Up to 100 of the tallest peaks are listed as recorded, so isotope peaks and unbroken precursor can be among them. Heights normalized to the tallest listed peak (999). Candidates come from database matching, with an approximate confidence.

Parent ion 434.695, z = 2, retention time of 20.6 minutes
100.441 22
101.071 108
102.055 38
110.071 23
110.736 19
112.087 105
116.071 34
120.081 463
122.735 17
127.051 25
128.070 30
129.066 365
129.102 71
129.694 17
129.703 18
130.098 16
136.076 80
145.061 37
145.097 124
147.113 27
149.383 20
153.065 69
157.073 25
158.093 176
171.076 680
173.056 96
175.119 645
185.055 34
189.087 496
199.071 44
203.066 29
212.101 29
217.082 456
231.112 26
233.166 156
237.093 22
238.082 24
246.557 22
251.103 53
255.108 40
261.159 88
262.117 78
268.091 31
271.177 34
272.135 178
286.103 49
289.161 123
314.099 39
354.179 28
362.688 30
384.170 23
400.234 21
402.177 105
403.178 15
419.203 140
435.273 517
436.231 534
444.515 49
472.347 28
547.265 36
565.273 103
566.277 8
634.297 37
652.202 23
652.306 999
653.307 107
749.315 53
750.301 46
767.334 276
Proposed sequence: TDSEFNR
Confidence: 99%
Modified residues: none; Molecular formula: C35H53N11O15; Theoretical neutral mass: 867.3723 Da; Bond coverage: 5 of 6; Precursor neutral mass: 867.375 Da; Residues the ladder does not order: E4-F5
Identified fragments: y1 = 175.119, y2 = 289.161, y4 = 565.273, y5 = 652.306, y6 = 767.334, y6 2+ = 384.170, b2 = 217.082, y1-NH3 = 158.093, y2-NH3 = 272.135, y3-NH3 = 419.203, y4-H2O = 547.265, y5-H2O = 634.297, y6-H2O = 749.315, y6-NH3 = 750.301, b2-H2O = 199.071, b3-H2O = 286.103, a2 = 189.087, int(DS-H2O) = 185.055, int(DS) = 203.066, int(FN) = 262.117, Imm-E = 102.055, Imm-R-NH3 = 112.087, Imm-F = 120.081, y4 isotope = 566.277, y5 isotope = 653.307

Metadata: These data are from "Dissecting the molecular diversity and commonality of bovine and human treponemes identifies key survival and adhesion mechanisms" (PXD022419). Conditions of this sample: material: cell pellet. The enzyme used for digestion was trypsin. Acquisition instrument: Q Exactive.